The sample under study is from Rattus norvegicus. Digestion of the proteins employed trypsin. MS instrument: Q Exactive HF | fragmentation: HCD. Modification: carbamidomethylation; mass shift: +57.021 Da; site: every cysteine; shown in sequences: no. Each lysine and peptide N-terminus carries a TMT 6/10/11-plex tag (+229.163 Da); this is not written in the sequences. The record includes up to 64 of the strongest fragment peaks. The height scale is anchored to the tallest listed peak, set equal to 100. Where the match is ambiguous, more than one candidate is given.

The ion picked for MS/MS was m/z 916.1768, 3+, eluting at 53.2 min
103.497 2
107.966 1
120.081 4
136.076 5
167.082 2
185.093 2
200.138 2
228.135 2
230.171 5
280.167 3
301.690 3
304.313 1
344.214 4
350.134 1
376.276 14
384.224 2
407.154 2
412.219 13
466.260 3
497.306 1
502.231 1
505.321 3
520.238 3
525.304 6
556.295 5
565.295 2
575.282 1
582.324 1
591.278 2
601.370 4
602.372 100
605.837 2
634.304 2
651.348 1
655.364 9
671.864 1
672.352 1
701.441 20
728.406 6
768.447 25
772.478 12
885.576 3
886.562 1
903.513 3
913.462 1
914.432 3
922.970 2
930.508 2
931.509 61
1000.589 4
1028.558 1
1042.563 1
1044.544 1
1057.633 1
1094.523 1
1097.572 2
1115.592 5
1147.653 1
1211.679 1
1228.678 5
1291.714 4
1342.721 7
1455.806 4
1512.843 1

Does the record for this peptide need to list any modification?
No, none.

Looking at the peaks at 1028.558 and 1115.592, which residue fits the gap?
Difference 87.034, in line with serine (S) (residue mass 87.032).

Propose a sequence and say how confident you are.
NPDVLYPSLNIGSFDLAVPEK
Confidence: 0.99
Other candidates: n/a

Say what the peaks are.
120.08 is imm(F); 136.08 is imm(Y); 167.08 is int PS-H2O; 185.09 is int PS; 200.14 is int LN-CO; 228.14 is int LN; 230.17 is intact tag; 301.69 is y3++; 344.21 is b1; 350.13 is int SFD; 376.28 is y1; 407.15 is int GSFD; 412.22 is int PSLN; 505.32 is y2; 525.30 is int PSLNI; 556.30 is b3; 582.32 is int PSLNIG; 602.37 is y3; 655.36 is b4; 701.44 is y4; 768.45 is b5; 772.48 is y5; 903.51 is a6; 931.51 is b6; 1000.59 is y7; 1028.56 is b7; 1115.59 is b8; 1147.65 is y8; 1228.68 is b9; 1291.71 is y10; 1342.72 is b10; 1455.81 is b11